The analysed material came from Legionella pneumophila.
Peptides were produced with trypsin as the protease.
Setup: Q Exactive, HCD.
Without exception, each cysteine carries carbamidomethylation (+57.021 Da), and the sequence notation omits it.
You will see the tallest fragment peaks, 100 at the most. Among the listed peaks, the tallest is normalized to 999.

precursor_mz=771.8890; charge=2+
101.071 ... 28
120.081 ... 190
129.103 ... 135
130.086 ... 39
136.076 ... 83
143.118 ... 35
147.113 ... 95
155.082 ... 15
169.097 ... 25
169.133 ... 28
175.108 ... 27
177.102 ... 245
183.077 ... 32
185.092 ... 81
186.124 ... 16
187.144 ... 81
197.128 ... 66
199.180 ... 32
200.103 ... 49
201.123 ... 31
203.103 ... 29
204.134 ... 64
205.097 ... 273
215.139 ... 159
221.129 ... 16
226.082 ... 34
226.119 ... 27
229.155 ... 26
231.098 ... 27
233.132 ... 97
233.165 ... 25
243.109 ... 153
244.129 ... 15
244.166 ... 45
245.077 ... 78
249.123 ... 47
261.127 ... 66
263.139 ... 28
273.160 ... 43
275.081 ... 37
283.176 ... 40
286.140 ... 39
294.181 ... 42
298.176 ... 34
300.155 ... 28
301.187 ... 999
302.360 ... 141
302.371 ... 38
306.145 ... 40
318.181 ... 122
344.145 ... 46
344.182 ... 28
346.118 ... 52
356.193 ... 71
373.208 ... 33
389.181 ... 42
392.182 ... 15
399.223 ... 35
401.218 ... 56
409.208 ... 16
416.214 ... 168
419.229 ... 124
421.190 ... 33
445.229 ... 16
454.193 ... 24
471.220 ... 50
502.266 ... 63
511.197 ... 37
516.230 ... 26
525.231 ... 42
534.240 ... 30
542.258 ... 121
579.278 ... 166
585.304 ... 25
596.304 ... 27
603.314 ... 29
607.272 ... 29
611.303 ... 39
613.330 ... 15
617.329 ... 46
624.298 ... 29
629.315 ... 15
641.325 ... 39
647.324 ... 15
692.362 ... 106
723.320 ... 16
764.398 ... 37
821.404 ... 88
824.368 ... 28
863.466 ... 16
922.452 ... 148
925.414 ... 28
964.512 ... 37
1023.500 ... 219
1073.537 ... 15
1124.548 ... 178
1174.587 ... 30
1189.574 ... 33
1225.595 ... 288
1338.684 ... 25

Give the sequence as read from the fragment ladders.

From precursor m/z 771.8890 and charge 2+, the neutral mass comes to 1541.763 Da.

y-ion series, C-terminus onward, starting at 19.018 (water plus a proton):
y1 147.113: +128.095 = K
y2 204.134: +57.021 = G
y3 301.187: +97.053 = P
y4 416.214: +115.027 = D
y5 579.278: +163.064 = Y
y6 692.362: +113.084 = L/I
y7 821.404: +129.042 = E
y8 922.452: +101.048 = T
y9 1023.500: +101.048 = T
y10 1124.548: +101.048 = T
y11 1225.595: +101.047 = T
y12 1338.684: +113.089 = L/I
The last y ion falls 204.09 short of MH+, which corresponds to a gap consistent with F + G

b series, read from the N-terminus, starting from a proton (1.007):
b2 205.097: +204.090 = a gap consistent with F + G
b3 318.181: +113.084 = L/I
b4 419.229: +101.048 = T

From these steps alone: [gap 204.090]LTTTTELYDPGK. Read L as L or I.

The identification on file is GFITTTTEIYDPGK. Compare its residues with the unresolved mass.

204.090 = GF (calculated 204.090)
Its calculated mass is 1541.761 Da, and the precursor gives 1541.763.

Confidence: confident, 99%
Fragment annotation: F immonium 120.08 | y1-H2O 129.10 | y1-NH3 130.09 | Y immonium 136.08 | y1 147.11 | internal-PG 155.08 | internal-TT-CO 175.11 | a2 177.10 | internal-TT-H2O 185.09 | y2-H2O 186.12 | internal-IT-CO 187.14 | internal-IT-H2O 197.13 | internal-TT 203.10 | y2 204.13 | b2 205.10 | internal-IT 215.14 | internal-TE 231.10 | y3-H2O 283.18 | y3 301.19 | b3 318.18 | internal-TEI 344.18 | internal-IYD 392.18 | b4-H2O 401.22 | y4 416.21 | b4 419.23 | internal-TTEI 445.23 | b5-H2O 502.27 | y5 579.28 | b6-H2O 603.31 | y6 692.36 | y7 821.40 | y8 922.45 | y9 1023.50 | y10 1124.55 | y11 1225.60 | y12 1338.68